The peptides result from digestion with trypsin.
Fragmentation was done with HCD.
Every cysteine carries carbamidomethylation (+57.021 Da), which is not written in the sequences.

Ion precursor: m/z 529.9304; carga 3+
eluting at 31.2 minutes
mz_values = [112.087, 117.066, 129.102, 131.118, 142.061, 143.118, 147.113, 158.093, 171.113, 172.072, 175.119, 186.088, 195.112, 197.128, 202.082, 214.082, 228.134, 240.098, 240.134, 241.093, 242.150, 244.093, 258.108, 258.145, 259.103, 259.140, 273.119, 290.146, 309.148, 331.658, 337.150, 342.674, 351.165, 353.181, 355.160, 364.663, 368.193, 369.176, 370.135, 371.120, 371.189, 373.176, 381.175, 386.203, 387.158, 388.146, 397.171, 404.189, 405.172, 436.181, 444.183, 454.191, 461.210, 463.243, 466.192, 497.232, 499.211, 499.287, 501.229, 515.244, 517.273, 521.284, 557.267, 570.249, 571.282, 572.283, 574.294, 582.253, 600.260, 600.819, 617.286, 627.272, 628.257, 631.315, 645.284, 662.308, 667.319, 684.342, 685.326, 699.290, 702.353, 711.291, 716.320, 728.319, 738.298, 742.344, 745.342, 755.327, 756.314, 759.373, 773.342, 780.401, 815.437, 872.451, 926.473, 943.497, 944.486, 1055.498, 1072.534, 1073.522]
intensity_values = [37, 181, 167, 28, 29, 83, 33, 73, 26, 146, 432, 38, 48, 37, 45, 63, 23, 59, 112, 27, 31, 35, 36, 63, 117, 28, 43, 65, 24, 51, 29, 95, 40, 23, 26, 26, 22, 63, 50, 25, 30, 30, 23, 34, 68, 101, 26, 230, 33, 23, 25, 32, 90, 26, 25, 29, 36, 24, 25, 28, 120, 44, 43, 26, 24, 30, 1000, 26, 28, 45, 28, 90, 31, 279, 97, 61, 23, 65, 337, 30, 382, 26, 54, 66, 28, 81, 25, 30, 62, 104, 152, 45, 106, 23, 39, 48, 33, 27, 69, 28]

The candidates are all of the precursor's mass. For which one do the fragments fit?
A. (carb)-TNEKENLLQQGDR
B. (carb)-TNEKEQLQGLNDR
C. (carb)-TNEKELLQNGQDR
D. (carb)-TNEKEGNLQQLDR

Candidate B, (carb)-TNEKEQLQGLNDR. Counting the matched b and y ions gives 8 for A, 15 for B, 8 for C and 8 for D.

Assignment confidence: 99%
Peak assignments: 112.087: immonium R-17, 117.066: a1, 143.118: int GL-28, 158.093: y1-17, 171.113: int GL, 175.119: y1, 186.088: int QG, 228.134: int LN, 240.098: int EQ-18, 240.134: int EK-18, 241.093: b2-18, 242.150: int QL, 244.093: int NE, 258.108: int EQ, 258.145: int EK, 259.103: b2, 259.140: y4(2+), 273.119: y2-17, 290.146: y2, 342.674: y6-18(2+), 368.193: int KEQ-18, 370.135: b3-18, 371.120: b3-17, 386.203: int KEQ, 387.158: y3-17, 388.146: b3, 404.189: y3, 463.243: y8-18(2+), 499.211: b4-17, 499.287: int KEQL, 501.229: int NEKE, 515.244: int EKEQ, 517.273: y4, 557.267: y5-17, 574.294: y5, 600.819: y10(2+), 617.286: a5, 627.272: b5-18, 628.257: b5-17, 645.284: b5, 684.342: y6-18, 685.326: y6-17, 702.353: y6, 755.327: b6-18, 756.314: b6-17, 773.342: b6, 815.437: y7, 926.473: y8-17, 943.497: y8, 1072.534: y9